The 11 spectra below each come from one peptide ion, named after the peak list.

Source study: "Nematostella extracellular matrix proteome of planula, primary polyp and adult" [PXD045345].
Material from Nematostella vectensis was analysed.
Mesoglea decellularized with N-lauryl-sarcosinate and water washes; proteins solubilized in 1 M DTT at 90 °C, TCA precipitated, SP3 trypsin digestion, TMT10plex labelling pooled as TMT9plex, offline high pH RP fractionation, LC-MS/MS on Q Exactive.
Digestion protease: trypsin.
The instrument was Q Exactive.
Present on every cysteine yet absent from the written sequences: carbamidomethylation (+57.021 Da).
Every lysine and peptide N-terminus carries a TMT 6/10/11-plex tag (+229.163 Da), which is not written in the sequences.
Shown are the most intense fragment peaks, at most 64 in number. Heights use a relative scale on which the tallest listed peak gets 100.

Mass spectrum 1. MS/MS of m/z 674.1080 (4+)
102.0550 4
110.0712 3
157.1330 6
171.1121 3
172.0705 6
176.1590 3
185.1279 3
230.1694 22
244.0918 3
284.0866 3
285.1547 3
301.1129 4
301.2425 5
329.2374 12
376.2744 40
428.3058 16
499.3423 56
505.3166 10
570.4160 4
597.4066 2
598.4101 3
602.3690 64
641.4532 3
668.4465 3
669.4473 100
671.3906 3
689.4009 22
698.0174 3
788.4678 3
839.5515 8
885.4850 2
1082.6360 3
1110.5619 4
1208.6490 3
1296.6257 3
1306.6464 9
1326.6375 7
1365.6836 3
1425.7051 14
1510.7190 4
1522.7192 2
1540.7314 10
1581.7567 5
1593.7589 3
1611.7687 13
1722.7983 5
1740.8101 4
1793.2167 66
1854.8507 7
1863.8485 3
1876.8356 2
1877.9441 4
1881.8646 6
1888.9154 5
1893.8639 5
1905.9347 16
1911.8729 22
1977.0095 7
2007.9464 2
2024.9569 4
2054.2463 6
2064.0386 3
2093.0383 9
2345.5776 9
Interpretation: VVAVAIGNEADVSELGNVSPEK, carrying a calcium ion in place of two protons (+37.947 Da) at an undetermined site, probability 0.90
Taxon: Nematostella vectensis
Annotated peaks: {"immonium E": 102.06, "int. AI-CO": 157.13, "int. VA": 171.11, "int. GN": 172.07, "int. AI": 185.13, "tag ion": 230.17, "int. NE": 244.09, "int. IGN": 285.15, "int. GNE": 301.11, "a1": 301.24, "b1": 329.24, "y1": 376.27, "b2": 428.31, "b3": 499.34, "y2": 505.32, "a4": 570.42, "b4": 598.41, "y3": 602.37, "a5": 641.45, "b5": 669.45, "y4-H2O": 671.39, "y4": 689.40, "y5": 788.47, "b7": 839.55, "y6-NH3": 885.49, "b9": 1082.64, "y10": 1326.64, "y11": 1425.71, "y12-H2O": 1522.72, "y12": 1540.73, "y13-H2O": 1593.76, "y13": 1611.77, "y14-H2O": 1722.80, "y14": 1740.81, "y15": 1854.85, "a17": 1877.94, "b17-NH3": 1888.92, "y16-H2O": 1893.86, "b17": 1905.93, "y16": 1911.87, "y17-NH3": 2007.95, "y17": 2024.96}

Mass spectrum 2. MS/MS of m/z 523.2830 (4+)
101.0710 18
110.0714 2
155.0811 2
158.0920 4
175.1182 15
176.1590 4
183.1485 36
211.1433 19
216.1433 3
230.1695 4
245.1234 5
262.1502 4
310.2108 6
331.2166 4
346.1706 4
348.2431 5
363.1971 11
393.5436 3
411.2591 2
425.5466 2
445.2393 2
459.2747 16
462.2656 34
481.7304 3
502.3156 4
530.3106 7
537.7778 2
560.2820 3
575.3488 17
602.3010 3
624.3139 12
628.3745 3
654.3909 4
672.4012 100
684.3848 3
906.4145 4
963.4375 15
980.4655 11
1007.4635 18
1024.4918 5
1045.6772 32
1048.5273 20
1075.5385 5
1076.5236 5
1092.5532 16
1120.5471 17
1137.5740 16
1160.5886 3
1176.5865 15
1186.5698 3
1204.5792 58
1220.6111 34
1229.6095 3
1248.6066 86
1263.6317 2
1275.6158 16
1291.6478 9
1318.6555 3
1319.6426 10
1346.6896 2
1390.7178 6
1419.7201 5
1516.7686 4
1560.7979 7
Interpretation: TQAPGVEGLQAVPIVTSR with a calcium ion in place of two protons (+37.947 Da) (unlocalised), probability 0.90
Taxon: Nematostella vectensis
Annotated peaks: {"immonium Q": 101.07, "int. PG": 155.08, "y1-NH3": 158.09, "y1": 175.12, "int. PI-CO": 183.15, "int. PI": 211.14, "tag ion": 230.17, "y2-NH3": 245.12, "y2": 262.15, "int. VPI": 310.21, "b1": 331.22, "y3-NH3": 346.17, "y3": 363.20, "int. PIVT": 411.26, "y4-NH3": 445.24, "b2": 459.27, "y4": 462.27, "a3": 502.32, "b3": 530.31, "y5": 575.35, "y6-H2O": 654.39, "y6": 672.40, "b5": 684.38, "b8": 1007.46, "a9": 1092.55, "b9": 1120.55, "a10": 1220.61, "b10": 1248.61, "a11": 1291.65, "b11": 1319.64, "y15": 1560.80}

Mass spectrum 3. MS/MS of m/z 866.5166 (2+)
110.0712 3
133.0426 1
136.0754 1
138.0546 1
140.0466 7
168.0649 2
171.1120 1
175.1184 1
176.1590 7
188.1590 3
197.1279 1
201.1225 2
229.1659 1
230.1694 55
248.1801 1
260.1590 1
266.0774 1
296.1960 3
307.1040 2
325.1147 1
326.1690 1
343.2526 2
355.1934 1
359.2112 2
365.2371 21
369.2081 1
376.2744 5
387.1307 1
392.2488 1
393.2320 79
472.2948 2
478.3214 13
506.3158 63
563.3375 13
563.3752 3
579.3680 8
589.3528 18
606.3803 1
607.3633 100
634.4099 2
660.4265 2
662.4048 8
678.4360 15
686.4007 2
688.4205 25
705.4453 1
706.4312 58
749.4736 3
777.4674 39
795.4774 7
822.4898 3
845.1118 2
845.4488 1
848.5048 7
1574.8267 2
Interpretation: YLTVAAM[Oxidation]FRGK with an M+1 precursor, probability 0.90
Intensity explained: 84%
Backbone bonds with an ion: 7 of 10
Taxon: Nematostella vectensis
Annotated peaks: {"immonium Y": 136.08, "int. VA": 171.11, "int. TV": 201.12, "tag ion": 230.17, "a1": 365.24, "y1": 376.27, "b1": 393.23, "a2": 478.32, "b2": 506.32, "a3": 579.37, "b3-H2O": 589.35, "b3": 607.36, "a4": 678.44, "b4-H2O": 688.42, "b4": 706.43, "a5": 749.47, "b5": 777.47, "b6": 848.50}

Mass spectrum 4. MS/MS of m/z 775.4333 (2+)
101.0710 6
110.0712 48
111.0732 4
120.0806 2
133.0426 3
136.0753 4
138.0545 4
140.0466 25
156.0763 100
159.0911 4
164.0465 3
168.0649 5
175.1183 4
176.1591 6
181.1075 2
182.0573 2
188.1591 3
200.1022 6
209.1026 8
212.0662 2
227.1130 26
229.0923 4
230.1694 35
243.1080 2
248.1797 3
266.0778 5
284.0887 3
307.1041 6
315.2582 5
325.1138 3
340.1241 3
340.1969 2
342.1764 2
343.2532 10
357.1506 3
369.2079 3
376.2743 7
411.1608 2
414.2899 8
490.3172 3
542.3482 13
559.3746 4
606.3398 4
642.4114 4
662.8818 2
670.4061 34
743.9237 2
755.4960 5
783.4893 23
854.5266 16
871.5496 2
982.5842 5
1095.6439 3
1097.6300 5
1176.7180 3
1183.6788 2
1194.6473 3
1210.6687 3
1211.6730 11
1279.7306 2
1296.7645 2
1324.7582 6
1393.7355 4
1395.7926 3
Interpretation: LAQQIAQNNLAH, probability 0.99
Intensity explained: 69%
Backbone bonds with an ion: 10 of 11
Taxon: Nematostella vectensis
Annotated peaks: {"immonium Q": 101.07, "immonium H": 110.07, "immonium H M+1": 111.07, "y1": 156.08, "int. AQ": 200.10, "y2-H2O": 209.10, "y2": 227.11, "int. NN": 229.09, "tag ion": 230.17, "int. QN": 243.11, "a1": 315.26, "y3": 340.20, "int. NNL": 342.18, "b1": 343.25, "int. QNN": 357.15, "b2": 414.29, "b3": 542.35, "a4": 642.41, "b4": 670.41, "a5": 755.50, "b5": 783.49, "b6": 854.53, "b7": 982.58, "b9": 1210.67}

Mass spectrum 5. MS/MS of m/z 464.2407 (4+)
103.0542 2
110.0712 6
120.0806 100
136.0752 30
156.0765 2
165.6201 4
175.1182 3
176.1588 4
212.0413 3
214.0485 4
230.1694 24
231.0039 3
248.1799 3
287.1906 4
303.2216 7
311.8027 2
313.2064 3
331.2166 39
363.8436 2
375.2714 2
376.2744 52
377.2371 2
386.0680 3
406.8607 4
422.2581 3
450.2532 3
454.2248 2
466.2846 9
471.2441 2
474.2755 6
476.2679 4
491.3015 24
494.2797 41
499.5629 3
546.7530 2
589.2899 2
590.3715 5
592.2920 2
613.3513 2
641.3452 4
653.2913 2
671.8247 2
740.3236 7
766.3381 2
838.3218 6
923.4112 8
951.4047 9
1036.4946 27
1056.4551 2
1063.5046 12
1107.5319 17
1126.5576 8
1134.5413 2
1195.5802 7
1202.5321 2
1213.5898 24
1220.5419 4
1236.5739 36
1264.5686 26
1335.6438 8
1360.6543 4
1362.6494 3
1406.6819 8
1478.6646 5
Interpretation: TYFSGQIAEVDK plus a calcium ion in place of two protons (+37.947 Da), site not determined, probability 0.90
Annotated peaks: {"immonium F": 120.08, "immonium Y": 136.08, "tag ion": 230.17, "a1": 303.22, "b1": 331.22, "y1": 376.27, "a2": 466.28, "y6 2+": 471.24, "y2-NH3": 474.28, "b2-H2O": 476.27, "y2": 491.30, "b2": 494.28, "y3": 590.37, "a3": 613.35, "b3": 641.35, "y10-H2O 2+": 671.82, "y8": 1126.56, "y9-H2O": 1195.58, "y9": 1213.59, "a9": 1236.57, "b9": 1264.57, "y10": 1360.65, "b11": 1478.66}

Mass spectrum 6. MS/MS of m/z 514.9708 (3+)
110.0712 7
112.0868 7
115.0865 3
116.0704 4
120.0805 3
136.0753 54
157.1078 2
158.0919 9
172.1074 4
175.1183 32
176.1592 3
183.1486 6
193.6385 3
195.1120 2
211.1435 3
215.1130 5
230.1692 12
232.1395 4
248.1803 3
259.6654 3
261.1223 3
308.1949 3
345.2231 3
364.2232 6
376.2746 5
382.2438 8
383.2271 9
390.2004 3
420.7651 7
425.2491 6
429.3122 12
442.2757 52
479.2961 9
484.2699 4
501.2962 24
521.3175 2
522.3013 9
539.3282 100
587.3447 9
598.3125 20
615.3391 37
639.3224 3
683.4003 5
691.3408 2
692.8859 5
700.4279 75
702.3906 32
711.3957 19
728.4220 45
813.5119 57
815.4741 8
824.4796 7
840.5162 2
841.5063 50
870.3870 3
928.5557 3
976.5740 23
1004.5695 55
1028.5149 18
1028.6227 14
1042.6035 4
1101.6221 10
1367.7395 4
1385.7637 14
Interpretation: RDNLIYPPIGR, probability 0.99
Intensity explained: 83%
Backbone bonds with an ion: 10 of 10
Taxon: Nematostella vectensis
Annotated peaks: {"immonium R-NH3": 112.09, "immonium Y": 136.08, "y1-H2O": 157.11, "y1-NH3": 158.09, "y1": 175.12, "int. PI-CO": 183.15, "b1 2+": 193.64, "int. PP": 195.11, "int. PI": 211.14, "y2-NH3": 215.11, "tag ion": 230.17, "y2": 232.14, "int. YP": 261.12, "int. PPI": 308.19, "y3": 345.22, "y4-NH3": 425.25, "y4": 442.28, "b2-NH3": 484.27, "b2": 501.30, "y5-NH3": 522.30, "y5": 539.33, "a3": 587.34, "b3-NH3": 598.31, "b3": 615.34, "a4": 700.43, "y6": 702.39, "b4-NH3": 711.40, "b4": 728.42, "a5": 813.51, "y7": 815.47, "b5-NH3": 824.48, "b5": 841.51, "y8": 928.56, "a6": 976.57, "b6": 1004.57, "y9": 1042.60, "b7": 1101.62}

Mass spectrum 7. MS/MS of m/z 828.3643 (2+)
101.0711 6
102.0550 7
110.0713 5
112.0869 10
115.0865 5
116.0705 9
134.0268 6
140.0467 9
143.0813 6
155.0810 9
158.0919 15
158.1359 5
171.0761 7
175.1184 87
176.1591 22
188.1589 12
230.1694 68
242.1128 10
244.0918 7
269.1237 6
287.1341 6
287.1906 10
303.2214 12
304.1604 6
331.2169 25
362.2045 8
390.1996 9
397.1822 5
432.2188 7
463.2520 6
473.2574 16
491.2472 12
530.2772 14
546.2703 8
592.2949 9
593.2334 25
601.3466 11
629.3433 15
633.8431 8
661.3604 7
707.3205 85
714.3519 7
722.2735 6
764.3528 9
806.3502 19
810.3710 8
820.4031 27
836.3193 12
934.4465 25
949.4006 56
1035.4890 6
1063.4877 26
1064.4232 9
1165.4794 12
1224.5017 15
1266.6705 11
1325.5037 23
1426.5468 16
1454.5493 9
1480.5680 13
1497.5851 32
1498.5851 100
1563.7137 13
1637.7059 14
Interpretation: TCTDINECQ[Deamidated]ER, probability 0.99
Intensity explained: 54%
Backbone bonds with an ion: 9 of 10
Taxon: Nematostella vectensis
Annotated peaks: {"immonium E": 102.06, "immonium R-NH3": 112.09, "y1-NH3": 158.09, "y1": 175.12, "tag ion": 230.17, "int. NE": 244.09, "y2-NH3": 287.13, "a1": 303.22, "y2": 304.16, "b1": 331.22, "a2": 463.25, "b2": 491.25, "b3": 592.29, "y4": 593.23, "b4": 707.32, "y5": 722.27, "b5": 820.40, "y6": 836.32, "b6": 934.45, "y7": 949.40, "a7": 1035.49, "b7": 1063.49, "y8": 1064.42, "y9": 1165.48, "y10": 1325.50}

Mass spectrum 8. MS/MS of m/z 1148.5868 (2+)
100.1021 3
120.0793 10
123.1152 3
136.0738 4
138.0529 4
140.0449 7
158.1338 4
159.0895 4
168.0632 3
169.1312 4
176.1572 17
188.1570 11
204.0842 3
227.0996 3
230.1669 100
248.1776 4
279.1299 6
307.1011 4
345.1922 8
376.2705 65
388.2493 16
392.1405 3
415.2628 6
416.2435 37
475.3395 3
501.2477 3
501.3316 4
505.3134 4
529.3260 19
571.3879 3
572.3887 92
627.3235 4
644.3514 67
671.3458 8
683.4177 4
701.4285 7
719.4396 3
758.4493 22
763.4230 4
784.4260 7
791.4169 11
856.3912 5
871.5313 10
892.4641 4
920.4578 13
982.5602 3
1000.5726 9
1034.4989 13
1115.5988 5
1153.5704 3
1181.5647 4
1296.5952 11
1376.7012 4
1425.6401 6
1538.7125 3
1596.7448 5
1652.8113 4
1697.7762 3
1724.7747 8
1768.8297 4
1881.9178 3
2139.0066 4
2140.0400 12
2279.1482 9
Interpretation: WLDFENFDELGEPVK, probability 0.90
Intensity explained: 78%
Backbone bonds with an ion: 14 of 14
Taxon: Nematostella vectensis
Annotated peaks: {"immonium F": 120.08, "immonium W": 159.09, "int. EP": 227.10, "tag ion": 230.17, "y1": 376.27, "a1": 388.25, "int. DFE": 392.14, "b1": 416.24, "y2": 475.34, "a2": 501.33, "b2": 529.33, "y3": 572.39, "b3": 644.35, "y4-H2O": 683.42, "y4": 701.43, "y5": 758.45, "a4": 763.42, "b4": 791.42, "y6": 871.53, "a5": 892.46, "b5": 920.46, "y7-H2O": 982.56, "y7": 1000.57, "b6": 1034.50, "y8": 1115.60, "a7": 1153.57, "b7": 1181.56, "b8": 1296.60, "y10": 1376.70, "b9": 1425.64, "b10": 1538.71, "y12": 1652.81, "b12": 1724.77}

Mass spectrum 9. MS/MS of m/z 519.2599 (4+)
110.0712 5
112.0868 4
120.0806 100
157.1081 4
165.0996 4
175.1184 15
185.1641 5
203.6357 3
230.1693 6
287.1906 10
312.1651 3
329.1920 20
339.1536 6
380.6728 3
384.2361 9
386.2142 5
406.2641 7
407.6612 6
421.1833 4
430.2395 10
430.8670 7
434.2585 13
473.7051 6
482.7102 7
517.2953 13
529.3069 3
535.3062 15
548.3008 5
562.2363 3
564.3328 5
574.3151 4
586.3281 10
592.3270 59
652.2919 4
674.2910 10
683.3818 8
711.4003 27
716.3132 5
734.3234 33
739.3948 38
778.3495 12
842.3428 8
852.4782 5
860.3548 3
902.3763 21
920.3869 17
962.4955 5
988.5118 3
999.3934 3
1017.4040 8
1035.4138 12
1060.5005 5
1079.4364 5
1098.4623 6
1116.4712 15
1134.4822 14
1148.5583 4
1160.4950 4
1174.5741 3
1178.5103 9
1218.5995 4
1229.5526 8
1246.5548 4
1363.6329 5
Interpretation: GFTGFIVDADTPGVTPGR with a potassium ion in place of a proton (+37.956 Da); the site is not settled, probability 0.90
Taxon: Nematostella vectensis
Annotated peaks: {"immonium R-NH3": 112.09, "immonium F": 120.08, "y1-H2O": 157.11, "y3 2+": 165.10, "y1": 175.12, "tag ion": 230.17, "b1": 287.19, "y3-NH3": 312.17, "y3": 329.19, "a2": 406.26, "y4": 430.24, "b2": 434.26, "b3-H2O": 517.30, "y5": 529.31, "b3": 535.31, "y11 2+": 562.24, "a4": 564.33, "b4-H2O": 574.32, "y6": 586.33, "b4": 592.33, "y7": 683.38, "a5": 711.40, "b5": 739.39, "b6": 852.48, "y9-NH3": 920.39}

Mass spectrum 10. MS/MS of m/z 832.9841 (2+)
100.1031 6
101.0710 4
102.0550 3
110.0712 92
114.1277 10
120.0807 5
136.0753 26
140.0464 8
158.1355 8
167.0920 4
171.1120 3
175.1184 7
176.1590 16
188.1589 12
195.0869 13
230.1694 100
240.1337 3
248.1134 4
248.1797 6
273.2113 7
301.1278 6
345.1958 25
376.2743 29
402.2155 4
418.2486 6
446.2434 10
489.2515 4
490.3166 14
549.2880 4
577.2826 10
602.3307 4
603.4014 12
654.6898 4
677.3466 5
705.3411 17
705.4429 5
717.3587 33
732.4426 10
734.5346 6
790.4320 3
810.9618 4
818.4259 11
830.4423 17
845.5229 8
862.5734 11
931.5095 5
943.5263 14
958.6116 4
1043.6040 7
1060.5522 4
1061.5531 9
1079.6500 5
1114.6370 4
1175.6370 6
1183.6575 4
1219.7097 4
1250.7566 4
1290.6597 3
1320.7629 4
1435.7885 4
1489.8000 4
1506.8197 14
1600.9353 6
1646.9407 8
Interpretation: DTMQLIELNK with an M+2 precursor, probability 0.99
Intensity explained: 41%
Backbone bonds with an ion: 9 of 9
Taxon: Nematostella vectensis
Annotated peaks: {"immonium Q": 101.07, "immonium E": 102.06, "tag ion": 230.17, "b1": 345.20, "y1": 376.27, "a2": 418.25, "b2": 446.24, "y2": 490.32, "a3": 549.29, "b3": 577.28, "y3": 603.40, "a4": 677.35, "b4": 705.34, "y4": 732.44, "a5": 790.43, "b5": 818.43, "y5": 845.52, "b6": 931.51, "y6": 958.61, "b7": 1060.55, "b7 M+1": 1061.55}

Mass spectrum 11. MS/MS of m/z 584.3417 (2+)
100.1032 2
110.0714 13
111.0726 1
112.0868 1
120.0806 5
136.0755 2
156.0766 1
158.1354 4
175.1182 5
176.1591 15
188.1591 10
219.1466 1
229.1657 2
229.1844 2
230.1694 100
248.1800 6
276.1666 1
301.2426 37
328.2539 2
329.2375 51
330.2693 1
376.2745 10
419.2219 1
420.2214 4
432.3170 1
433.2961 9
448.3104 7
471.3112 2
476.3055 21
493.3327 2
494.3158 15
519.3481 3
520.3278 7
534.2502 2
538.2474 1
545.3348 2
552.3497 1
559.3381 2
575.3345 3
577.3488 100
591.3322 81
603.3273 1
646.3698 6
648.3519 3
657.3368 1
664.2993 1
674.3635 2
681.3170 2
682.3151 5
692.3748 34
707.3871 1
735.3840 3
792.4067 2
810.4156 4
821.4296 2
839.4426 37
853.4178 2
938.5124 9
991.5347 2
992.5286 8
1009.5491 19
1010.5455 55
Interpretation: VFN[Deamidated]GSGK, probability 0.99
Intensity explained: 71%
Backbone bonds with an ion: 6 of 6
Taxon: Nematostella vectensis
Annotated peaks: {"immonium F": 120.08, "tag ion": 230.17, "a1": 301.24, "b1": 329.24, "y1": 376.27, "y6 2+": 420.22, "y2": 433.30, "a2": 448.31, "b2": 476.31, "y3": 520.33, "y4-H2O": 559.34, "p-H2O 2+": 575.33, "y4": 577.35, "b3": 591.33, "b4": 648.35, "y5-H2O": 674.36, "y5": 692.37, "a5": 707.39, "b5": 735.38, "b6": 792.41, "y6-H2O": 821.43, "y6": 839.44}